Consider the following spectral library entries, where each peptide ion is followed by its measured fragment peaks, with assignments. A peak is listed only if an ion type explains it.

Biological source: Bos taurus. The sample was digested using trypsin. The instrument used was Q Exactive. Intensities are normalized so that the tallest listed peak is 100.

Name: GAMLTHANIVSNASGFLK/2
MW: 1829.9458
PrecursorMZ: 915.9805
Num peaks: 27
104.054 30 imm M
110.072 41 imm H
120.082 65 imm F
129.103 88 y1-H2O
130.087 20 y1-NH3
147.114 64 y1
239.115 17 TH internal
260.108 56 b3
260.198 55 y2
464.290 16 y4
551.322 32 y5
611.299 40 b6
679.369 63 y13²⁺
682.337 69 b7
729.892 38 y14²⁺
823.434 61 y8
851.953 16 y16²⁺
906.973 15 parent-H2O²⁺
907.474 51 parent-NH3²⁺
909.463 35 b9
922.501 68 y9
1008.532 41 b10
1035.588 39 y10
1149.632 93 y11
1220.667 100 y12
1357.728 58 y13
1458.777 59 y14
Posterior probability: 99%